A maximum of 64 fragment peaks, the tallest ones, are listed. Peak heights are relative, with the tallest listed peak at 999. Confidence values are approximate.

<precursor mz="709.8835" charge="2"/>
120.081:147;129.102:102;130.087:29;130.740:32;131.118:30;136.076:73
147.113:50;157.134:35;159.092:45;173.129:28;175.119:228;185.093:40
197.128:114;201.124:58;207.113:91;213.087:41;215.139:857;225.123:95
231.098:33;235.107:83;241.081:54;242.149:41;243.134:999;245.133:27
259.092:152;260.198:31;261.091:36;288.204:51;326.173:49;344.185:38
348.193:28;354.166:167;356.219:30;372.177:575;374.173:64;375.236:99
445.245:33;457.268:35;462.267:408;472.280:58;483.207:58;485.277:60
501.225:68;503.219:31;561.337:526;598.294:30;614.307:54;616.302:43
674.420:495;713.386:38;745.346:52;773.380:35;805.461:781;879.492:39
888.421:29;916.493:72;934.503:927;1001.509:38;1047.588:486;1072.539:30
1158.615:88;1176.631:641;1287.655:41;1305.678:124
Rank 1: LEELEMLVSSLR
Match probability: 0.99
Modifications: none
Formula: C61H107N15O21S
Theoretical neutral mass: 1417.7487 Da
Mass error: +2.7 ppm
Explained intensity: 83%
Fragment annotation: b2 = 243.134, y8 = 934.503, a2 = 215.139, y7 = 805.461, y10 = 1176.631, b3 = 372.177, y5 = 561.337, y6 = 674.420, y9 = 1047.588, y4 = 462.267, y1 = 175.119, b3-H2O = 354.166, EE internal = 259.092, y11 = 1305.678, y3 = 375.236, b2-H2O = 225.123, y10-H2O = 1158.615, y8-H2O = 916.493, LEM internal = 374.173, SL internal = 201.124, EE-H2O internal = 241.081, b5 = 614.307, b6 = 745.346, y2 = 288.204, y11-H2O = 1287.655, a3 = 344.185, EM internal = 261.091, y4-NH3 = 445.245, EE-CO internal = 231.098, ELEM internal = 503.219, SL-CO internal = 173.129, ML internal = 245.133

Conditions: Single run from the rat cardiomyoblast cell line H9c2, labelled GA. Recorded for this sample: strain: H9c2. The digest was prepared with trypsin. Fragmentation = HCD.